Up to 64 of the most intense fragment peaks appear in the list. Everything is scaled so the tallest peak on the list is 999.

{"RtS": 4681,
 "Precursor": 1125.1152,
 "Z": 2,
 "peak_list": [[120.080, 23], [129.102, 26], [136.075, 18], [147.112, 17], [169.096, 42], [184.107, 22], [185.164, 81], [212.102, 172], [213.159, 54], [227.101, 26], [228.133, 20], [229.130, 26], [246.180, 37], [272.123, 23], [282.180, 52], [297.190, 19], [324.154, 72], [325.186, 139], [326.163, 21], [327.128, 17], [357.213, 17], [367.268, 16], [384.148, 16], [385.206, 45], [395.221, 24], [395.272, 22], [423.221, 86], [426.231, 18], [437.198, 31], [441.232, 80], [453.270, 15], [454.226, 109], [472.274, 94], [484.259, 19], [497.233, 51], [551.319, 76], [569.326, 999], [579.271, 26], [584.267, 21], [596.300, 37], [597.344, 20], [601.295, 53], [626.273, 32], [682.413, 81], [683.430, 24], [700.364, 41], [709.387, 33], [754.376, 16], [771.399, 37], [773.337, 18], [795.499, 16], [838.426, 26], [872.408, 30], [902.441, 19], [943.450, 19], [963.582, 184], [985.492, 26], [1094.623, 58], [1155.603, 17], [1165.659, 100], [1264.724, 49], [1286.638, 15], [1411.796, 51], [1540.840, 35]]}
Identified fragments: y1 +K 147.11, y2 +V 246.18, y4 +PE 472.27, y5 +P 569.33, y6 +L 682.41, y7 +L 795.50, y9 +PA 963.58, y10 +M 1094.62, y11 +A 1165.66, y12 +V 1264.72, y13 +F 1411.80, y14 +E 1540.84, b2 +LV 213.16, b4 +GD 385.21, b6 +PN 596.30, b7 +L 709.39, b8 +E 838.43, b9 +F 985.49, b11 +VA 1155.60, b12 +M 1286.64, y1-H2O 129.10, y3-H2O 357.21, y5-H2O 551.32, b6-NH3 579.27, a2 185.16, int PA 169.10, int PN-CO 184.11, int PN 212.10, int PE 227.10, int NL 228.13, int VGD 272.12, int PAL 282.18, int PPE 324.15, int PNL 325.19, int DPN 327.13, int GDPN 384.15, int PPEV 423.22, int PNLE 454.23, int PNLEF 601.30, int PNLEFV 700.36, immonium F 120.08
Possible identities:
1) LVGDPNLEFVAMPALLPPEVK: 0.99
Molecular formula: C105H169N23O29S | Theoretical neutral mass: 2248.2177 Da | Bond coverage: 15 of 20 | Source protein: GTP-binding nuclear protein Ran (Ran, Q9VZ23) | Protein's organism: Drosophila melanogaster

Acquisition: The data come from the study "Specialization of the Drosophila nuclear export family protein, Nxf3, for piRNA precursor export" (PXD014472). The origin of the sample is Drosophila melanogaster. Sample details: strain: w1118; material: ovary; genotype: wild type (control); time: 3-5 days old; treatment: Nxf3 immunoprecipitation; extract: anti-Nxf3 immunoprecipitate, on-bead trypsin digest. The proteins had been digested by trypsin. MS/MS on Q Exactive HF, fragmentation by HCD.